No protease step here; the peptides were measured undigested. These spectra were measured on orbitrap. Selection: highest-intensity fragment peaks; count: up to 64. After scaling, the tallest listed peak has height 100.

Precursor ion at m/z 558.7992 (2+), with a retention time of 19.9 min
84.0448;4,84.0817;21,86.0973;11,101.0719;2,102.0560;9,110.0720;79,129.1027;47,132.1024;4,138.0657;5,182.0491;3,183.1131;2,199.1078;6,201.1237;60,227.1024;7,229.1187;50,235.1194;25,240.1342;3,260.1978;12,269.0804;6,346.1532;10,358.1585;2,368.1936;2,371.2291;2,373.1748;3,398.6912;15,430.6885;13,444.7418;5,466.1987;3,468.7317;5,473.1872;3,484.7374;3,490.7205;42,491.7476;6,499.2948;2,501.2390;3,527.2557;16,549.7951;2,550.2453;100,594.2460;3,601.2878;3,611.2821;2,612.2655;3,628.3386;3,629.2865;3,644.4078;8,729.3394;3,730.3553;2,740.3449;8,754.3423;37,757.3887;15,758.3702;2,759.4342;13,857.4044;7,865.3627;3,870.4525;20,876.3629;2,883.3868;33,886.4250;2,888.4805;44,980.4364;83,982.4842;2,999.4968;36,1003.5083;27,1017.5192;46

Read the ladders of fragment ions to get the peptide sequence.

Precursor (2+) at m/z 558.7992: neutral mass 1115.584 Da.

In the y series, reading runs from the C-terminus and begins at water plus a proton (19.018):
y1 132.1024: +113.0846 = L/I
y2 260.1978: +128.0954 = K
y? 644.4078: +384.2100 = a stretch that the mass alone does not identify
y? 759.4342: +115.0264 = D
y? 888.4805: +129.0463 = E
y? 1017.5192: +129.0387 = E
Final y -> MH+: 99.07 = V

Start at 1.007 (a proton) and follow the b series from the N-terminus:
b2 229.1187: +228.1114 = perhaps D + L/I, or E + V, or M + P (order unknown)
b3 358.1585: +129.0398 = E
b4 473.1872: +115.0287 = D
b5 601.2878: +128.1006 = K
b6 729.3394: +128.0516 = Q
b7 857.4044: +128.0650 = Q
Gap from the last b ion to MH+ - H2O: 241.18 = perhaps K + L/I (order unknown)

VEEDKQQKI matches; calculated mass 1115.582 Da. The steps do not tell L from I, so the letters chosen there are not shown by the ladders.

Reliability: 0.99
Assignments: 84.0448 -> Imm-E-H2O, 84.0817 -> Imm-K-NH3, 86.0973 -> Imm-L/I, 101.0719 -> Imm-Q, 102.0560 -> Imm-E, 132.1024 -> y(1)+, 201.1237 -> a(2)+, 229.1187 -> b(2)+, 260.1978 -> y(2)+, 358.1585 -> b(3)+, 371.2291 -> y(3)-NH3+, 444.7418 -> y(7)++, 473.1872 -> b(4)+, 484.7374 -> b(8)-NH3++, 499.2948 -> y(4)-NH3+, 549.7951 -> precursor-H2O++, 601.2878 -> b(5)+, 644.4078 -> y(5)+, 729.3394 -> b(6)+, 759.4342 -> y(6)+, 857.4044 -> b(7)+, 870.4525 -> y(7)-H2O+, 888.4805 -> y(7)+, 999.4968 -> y(8)-H2O+, 1017.5192 -> y(8)+